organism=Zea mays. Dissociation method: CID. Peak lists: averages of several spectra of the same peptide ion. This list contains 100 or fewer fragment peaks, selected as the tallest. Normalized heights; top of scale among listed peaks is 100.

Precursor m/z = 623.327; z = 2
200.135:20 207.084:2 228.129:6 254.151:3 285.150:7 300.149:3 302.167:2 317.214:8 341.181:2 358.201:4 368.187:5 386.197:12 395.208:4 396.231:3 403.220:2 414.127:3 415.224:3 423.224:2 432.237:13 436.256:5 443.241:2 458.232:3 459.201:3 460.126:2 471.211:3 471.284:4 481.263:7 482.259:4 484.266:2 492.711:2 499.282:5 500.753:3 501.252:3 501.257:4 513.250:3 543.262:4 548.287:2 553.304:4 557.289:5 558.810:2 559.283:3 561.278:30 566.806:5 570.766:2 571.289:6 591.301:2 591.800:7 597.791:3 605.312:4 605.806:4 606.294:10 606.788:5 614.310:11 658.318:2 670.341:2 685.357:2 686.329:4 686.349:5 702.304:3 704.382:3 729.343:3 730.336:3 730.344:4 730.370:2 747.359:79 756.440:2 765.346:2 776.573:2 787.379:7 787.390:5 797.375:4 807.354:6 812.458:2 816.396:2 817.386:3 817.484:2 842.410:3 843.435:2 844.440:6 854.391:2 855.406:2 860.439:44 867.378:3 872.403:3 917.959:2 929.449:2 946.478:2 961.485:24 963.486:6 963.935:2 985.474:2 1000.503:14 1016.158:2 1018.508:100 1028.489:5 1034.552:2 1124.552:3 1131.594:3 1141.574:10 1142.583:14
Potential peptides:
#1 NLGTLWEDLGK, secure
Mods: none
Chemical formula: C56H88N14O18
Calculated monoisotopic mass: 1244.6401 Da
Cleavages seen: 8 of 10
Order not shown by the fragments: L9-K11
Ions assigned: [(317.214, "y(3)"), (432.237, "y(4)"), (561.278, "y(5)"), (747.359, "y(6)"), (860.439, "y(7)"), (961.485, "y(8)"), (1018.508, "y(9)"), (1131.594, "y(10)"), (228.129, "b(2)"), (285.150, "b(3)"), (386.197, "b(4)"), (499.282, "b(5)"), (685.357, "b(6)"), (543.262, "y(5)-H2O"), (729.343, "y(6)-H2O"), (730.344, "y(6)-NH3"), (842.410, "y(7)-H2O"), (1000.503, "y(9)-H2O"), (500.753, "y(9)-H2O++"), (501.252, "y(9)-NH3++"), (557.289, "y(10)-H2O++"), (368.187, "b(4)-H2O"), (482.259, "b(5)-NH3"), (797.375, "b(7)-NH3"), (200.135, "a(2)"), (358.201, "a(4)"), (471.284, "a(5)"), (614.310, "parent-H2O++"), (458.232, "int(GTLW)"), (730.336, "y(6)-H2O 13C")]